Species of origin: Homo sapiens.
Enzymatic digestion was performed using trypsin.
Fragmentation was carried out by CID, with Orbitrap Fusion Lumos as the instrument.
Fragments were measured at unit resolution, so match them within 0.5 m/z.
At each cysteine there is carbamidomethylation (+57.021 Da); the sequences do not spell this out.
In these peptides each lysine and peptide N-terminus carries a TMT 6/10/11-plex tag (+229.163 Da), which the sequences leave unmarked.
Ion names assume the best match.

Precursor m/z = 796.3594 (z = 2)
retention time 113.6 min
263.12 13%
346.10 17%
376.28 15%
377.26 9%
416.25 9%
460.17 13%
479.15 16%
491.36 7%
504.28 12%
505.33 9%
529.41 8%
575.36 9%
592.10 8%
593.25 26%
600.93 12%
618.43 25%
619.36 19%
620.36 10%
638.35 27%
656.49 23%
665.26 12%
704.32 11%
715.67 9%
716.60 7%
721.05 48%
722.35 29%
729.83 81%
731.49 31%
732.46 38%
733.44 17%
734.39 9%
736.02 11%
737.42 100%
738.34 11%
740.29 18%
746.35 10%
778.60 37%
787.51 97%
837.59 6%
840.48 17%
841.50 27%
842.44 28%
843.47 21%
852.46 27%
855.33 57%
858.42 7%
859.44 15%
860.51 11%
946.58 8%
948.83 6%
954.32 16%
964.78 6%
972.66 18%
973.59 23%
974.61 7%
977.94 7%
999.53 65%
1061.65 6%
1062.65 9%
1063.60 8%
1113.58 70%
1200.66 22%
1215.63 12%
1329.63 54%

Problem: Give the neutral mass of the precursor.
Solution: 1590.704 Da, obtained as 2 × (m/z − 1.00728).

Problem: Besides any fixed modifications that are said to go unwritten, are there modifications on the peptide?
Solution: No modification to report.

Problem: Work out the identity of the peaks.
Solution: 263.12 y2 | 479.15 y4 | 593.25 y5 | 740.29 y6 | 855.33 y7 | 954.32 y8 | 491.36 b3 | 638.35 b4 | 737.42 b5 | 852.46 b6 | 999.53 b7 | 1113.58 b8 | 1200.66 b9 | 1329.63 b10 | 416.25 b2-18 | 787.51 precursor-18^2+ | 738.34 b5 iso1

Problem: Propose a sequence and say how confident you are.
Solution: GFGFVDFNSEED [near certain]

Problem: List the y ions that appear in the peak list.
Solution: y2, y4, y5, y6, y7 and y8.

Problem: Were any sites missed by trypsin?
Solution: No.